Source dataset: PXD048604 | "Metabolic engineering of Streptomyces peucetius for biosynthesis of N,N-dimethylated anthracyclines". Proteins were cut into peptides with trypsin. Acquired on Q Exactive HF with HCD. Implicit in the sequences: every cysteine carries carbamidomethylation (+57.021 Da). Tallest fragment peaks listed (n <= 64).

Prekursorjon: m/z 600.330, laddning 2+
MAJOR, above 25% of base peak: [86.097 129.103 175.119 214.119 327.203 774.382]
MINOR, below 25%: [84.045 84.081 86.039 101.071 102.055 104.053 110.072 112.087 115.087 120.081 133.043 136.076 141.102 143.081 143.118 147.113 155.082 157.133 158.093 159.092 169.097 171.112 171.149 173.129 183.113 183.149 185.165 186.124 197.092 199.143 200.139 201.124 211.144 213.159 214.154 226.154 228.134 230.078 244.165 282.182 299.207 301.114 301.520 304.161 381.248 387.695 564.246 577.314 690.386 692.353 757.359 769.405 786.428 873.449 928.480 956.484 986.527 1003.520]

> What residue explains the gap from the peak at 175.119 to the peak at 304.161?
Spacing 129.042 -> glutamate (E), residue mass 129.043.

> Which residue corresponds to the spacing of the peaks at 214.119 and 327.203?
The residue mass of leucine or isoleucine (L/I) is 113.084, which matches the gap of 113.084.

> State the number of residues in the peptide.
10 amino acid residues.

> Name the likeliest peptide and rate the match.
* VNIVPLMEER, 99%

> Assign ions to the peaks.
84.045: immonium E-H2O; 86.097: immonium L/I; 102.055: immonium E; 104.053: immonium M; 112.087: immonium R-NH3; 158.093: y1-NH3; 175.119: y1; 183.149: int PL-CO; 185.165: int IV-CO; 186.124: a2; 197.092: b2-NH3; 200.139: int NI-CO; 211.144: int PL; 213.159: int IV; 214.119: b2; 228.134: int NI; 299.207: a3; 304.161: y2; 327.203: b3; 387.695: y6 2+; 564.246: y4; 757.359: y6-NH3; 774.382: y6; 873.449: y7; 986.527: y8

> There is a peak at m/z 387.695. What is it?
The peak at m/z 387.695 is y6 2+: the last 6 residues (PLMEER), charge 2+.

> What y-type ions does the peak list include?
y1, y2, y4, y6, y7 and y8.